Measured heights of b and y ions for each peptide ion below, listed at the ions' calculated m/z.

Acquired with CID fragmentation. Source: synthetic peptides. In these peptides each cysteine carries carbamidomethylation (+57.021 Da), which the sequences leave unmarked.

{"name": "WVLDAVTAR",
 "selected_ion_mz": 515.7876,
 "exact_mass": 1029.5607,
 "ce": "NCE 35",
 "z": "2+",
 "peaks": [[175.1190, 20, "y1"], [246.1561, 30, "y2"], [259.1583, 40, "y5²⁺"], [286.1550, 280, "b2"], [347.2037, 150, "y3"], [373.2138, 10, "y7²⁺"], [399.2391, 70, "b3"], [446.2722, 160, "y4"], [585.3031, 40, "b5"], [632.3362, 200, "y6"], [684.3715, 40, "b6"], [745.4203, 999, "y7"], [785.4192, 10, "b7"], [844.4887, 40, "y8"]]}

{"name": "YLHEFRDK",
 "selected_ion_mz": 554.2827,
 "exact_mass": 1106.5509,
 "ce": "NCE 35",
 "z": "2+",
 "peaks": [[262.1397, 10, "y2"], [277.1547, 20, "b2"], [414.2136, 150, "b3"], [416.2090, 999, "y6²⁺"], [418.2408, 30, "y3"], [472.7511, 100, "y7²⁺"], [481.2299, 120, "b7²⁺"], [543.2562, 110, "b4"], [565.3093, 160, "y4"], [694.3519, 250, "y5"], [831.4108, 210, "y6"], [846.4257, 20, "b6"], [961.4526, 70, "b7"]]}

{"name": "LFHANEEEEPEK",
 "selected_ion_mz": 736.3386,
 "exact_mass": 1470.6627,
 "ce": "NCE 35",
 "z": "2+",
 "peaks": [[276.1554, 30, "y2"], [356.6743, 10, "b6²⁺"], [373.2082, 130, "y3"], [380.6716, 60, "y6²⁺"], [398.2187, 120, "b3"], [421.1956, 10, "b7²⁺"], [445.1929, 20, "y7²⁺"], [469.2558, 60, "b4"], [485.7169, 20, "b8²⁺"], [502.2508, 60, "y4"], [537.7329, 20, "y9²⁺"], [550.2382, 60, "b9²⁺"], [583.2987, 30, "b5"], [598.7646, 20, "b10²⁺"], [606.2624, 999, "y10²⁺"], [631.2933, 60, "y5"], [663.2858, 40, "b11²⁺"], [679.7966, 80, "y11²⁺"], [712.3413, 60, "b6"], [760.3359, 50, "y6"], [841.3839, 40, "b7"], [889.3785, 50, "y7"], [970.4265, 80, "b8"], [1003.4214, 250, "y8"], [1074.4586, 290, "y9"], [1099.4691, 160, "b9"], [1196.5219, 20, "b10"], [1211.5175, 90, "y10"], [1325.5645, 40, "b11"]]}

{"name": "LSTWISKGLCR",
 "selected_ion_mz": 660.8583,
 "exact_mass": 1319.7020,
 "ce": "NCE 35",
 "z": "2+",
 "peaks": [[302.1711, 10, "b3"], [335.1496, 50, "y2"], [360.6947, 10, "y6²⁺"], [417.2367, 40, "y7²⁺"], [448.2337, 50, "y3"], [488.2504, 140, "b4"], [505.2551, 559, "y4"], [510.2764, 170, "y8²⁺"], [560.8002, 569, "y9²⁺"], [573.8024, 70, "b10²⁺"], [601.3344, 50, "b5"], [604.3162, 320, "y10²⁺"], [633.3501, 260, "y5"], [688.3665, 10, "b6"], [720.3821, 999, "y6"], [816.4614, 70, "b7"], [833.4662, 509, "y7"], [873.4828, 30, "b8"], [986.5670, 30, "b9"], [1019.5455, 130, "y8"], [1120.5931, 30, "y9"], [1146.5975, 30, "b10"]]}

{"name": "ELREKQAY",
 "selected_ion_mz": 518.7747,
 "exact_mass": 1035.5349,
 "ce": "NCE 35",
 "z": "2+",
 "peaks": [[182.0812, 114, "y1"], [253.1183, 102, "y2"], [319.6609, 57, "y5²⁺"], [328.6899, 23, "b5²⁺"], [381.1768, 45, "y3"], [392.7192, 91, "b6²⁺"], [397.7114, 45, "y6²⁺"], [399.2350, 57, "b3"], [428.2378, 318, "b7²⁺"], [454.2534, 431, "y7²⁺"], [509.2718, 999, "y4"], [528.2776, 57, "b4"], [638.3144, 79, "y5"], [656.3726, 216, "b5"], [784.4312, 125, "b6"], [794.4155, 23, "y6"], [855.4683, 34, "b7"]]}

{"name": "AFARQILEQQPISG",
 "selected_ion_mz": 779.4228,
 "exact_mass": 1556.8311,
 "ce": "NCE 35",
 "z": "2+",
 "peaks": [[276.1554, 10, "y3"], [373.2082, 360, "y4"], [446.2510, 20, "b4"], [501.2667, 110, "y5"], [529.2931, 20, "b9²⁺"], [574.3096, 30, "b5"], [593.3224, 150, "b10²⁺"], [629.3253, 150, "y6"], [634.8515, 20, "y11²⁺"], [641.8488, 170, "b11²⁺"], [670.3701, 50, "y12²⁺"], [687.3937, 260, "b6"], [698.3908, 859, "b12²⁺"], [741.9068, 879, "b13²⁺"], [743.9042, 40, "y13²⁺"], [758.3679, 200, "y7"], [800.4777, 380, "b7"], [871.4520, 130, "y8"], [929.5203, 290, "b8"], [984.5360, 20, "y9"], [1057.5789, 330, "b9"], [1112.5946, 20, "y10"], [1185.6375, 999, "b10"]]}

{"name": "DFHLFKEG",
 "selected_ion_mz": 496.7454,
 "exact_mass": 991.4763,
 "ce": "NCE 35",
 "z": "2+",
 "peaks": [[205.0819, 30, "y2"], [263.1026, 10, "b2"], [297.1683, 10, "y5²⁺"], [330.6606, 20, "b5²⁺"], [333.1768, 70, "y3"], [365.6978, 999, "y6²⁺"], [394.7081, 40, "b6²⁺"], [400.1616, 250, "b3"], [439.2320, 559, "y7²⁺"], [459.2294, 270, "b7²⁺"], [480.2453, 370, "y4"], [513.2456, 150, "b4"], [593.3293, 240, "y5"], [660.3140, 140, "b5"], [730.3882, 100, "y6"], [788.4090, 80, "b6"]]}

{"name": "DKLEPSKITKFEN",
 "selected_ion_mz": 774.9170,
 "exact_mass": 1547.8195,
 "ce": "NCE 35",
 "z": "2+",
 "peaks": [[244.1292, 50, "b2"], [262.1034, 150, "y2"], [335.6740, 20, "b6²⁺"], [357.2133, 60, "b3"], [399.7214, 40, "b7²⁺"], [409.1718, 50, "y3"], [440.2504, 30, "y7²⁺"], [483.7664, 10, "y8²⁺"], [486.2558, 230, "b4"], [506.7873, 30, "b9²⁺"], [532.2928, 30, "y9²⁺"], [537.2667, 60, "y4"], [570.8348, 80, "b10²⁺"], [583.3086, 30, "b5"], [596.8140, 40, "y10²⁺"], [638.3144, 110, "y5"], [644.3690, 500, "b11²⁺"], [653.3561, 120, "y11²⁺"], [670.3406, 30, "b6"], [708.8903, 999, "b12²⁺"], [717.4036, 539, "y12²⁺"], [751.3985, 70, "y6"], [798.4356, 40, "b7"], [879.4935, 20, "y7"], [911.5197, 80, "b8"], [966.5255, 20, "y8"], [1012.5673, 60, "b9"], [1063.5782, 569, "y9"], [1140.6624, 130, "b10"], [1192.6208, 100, "y10"], [1287.7307, 210, "b11"], [1305.7048, 60, "y11"]]}

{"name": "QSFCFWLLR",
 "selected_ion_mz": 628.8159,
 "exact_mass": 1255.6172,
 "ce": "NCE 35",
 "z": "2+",
 "peaks": [[216.0979, 50, "b2"], [288.2030, 450, "y2"], [363.1663, 180, "b3"], [401.2871, 999, "y3"], [447.7364, 100, "y6²⁺"], [521.2706, 220, "y7²⁺"], [523.1970, 40, "b4"], [564.7866, 20, "y8²⁺"], [587.3664, 859, "y4"], [670.2654, 30, "b5"], [734.4348, 669, "y5"], [856.3447, 40, "b6"], [894.4655, 300, "y6"], [969.4287, 50, "b7"], [1041.5338, 230, "y7"], [1082.5128, 60, "b8"], [1128.5659, 30, "y8"]]}

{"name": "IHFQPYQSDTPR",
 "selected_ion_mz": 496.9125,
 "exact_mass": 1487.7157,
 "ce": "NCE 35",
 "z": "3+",
 "peaks": [[244.6268, 20, "y4²⁺"], [251.1503, 40, "b2"], [272.1717, 30, "y2"], [288.1428, 50, "y5²⁺"], [312.1686, 100, "b5²⁺"], [352.1721, 140, "y6²⁺"], [373.2194, 80, "y3"], [393.7003, 749, "b6²⁺"], [398.2187, 30, "b3"], [457.7296, 999, "b7²⁺"], [482.2302, 310, "y8²⁺"], [488.2463, 180, "y4"], [526.2772, 280, "b4"], [546.2595, 20, "y9²⁺"], [558.7591, 90, "b9²⁺"], [575.2784, 689, "y5"], [609.2829, 50, "b10²⁺"], [619.7936, 30, "y10²⁺"], [623.3300, 100, "b5"], [703.3369, 509, "y6"], [786.3933, 130, "b6"], [914.4519, 40, "b7"]]}

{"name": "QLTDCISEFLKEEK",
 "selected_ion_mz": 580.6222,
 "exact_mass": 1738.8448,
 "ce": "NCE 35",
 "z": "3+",
 "peaks": [[242.1499, 23, "b2"], [276.1554, 227, "y2"], [397.2263, 136, "y6²⁺"], [405.1980, 23, "y3"], [458.2245, 45, "b4"], [461.7477, 68, "y7²⁺"], [505.2637, 386, "y8²⁺"], [533.2930, 45, "y4"], [561.8057, 318, "y9²⁺"], [641.8210, 704, "y10²⁺"], [646.3770, 68, "y5"], [699.3345, 749, "y11²⁺"], [732.8556, 91, "b12²⁺"], [749.8583, 999, "y12²⁺"], [793.4454, 68, "y6"], [797.3769, 91, "b13²⁺"], [806.4004, 45, "y13²⁺"], [922.4880, 23, "y7"], [1009.5201, 68, "y8"]]}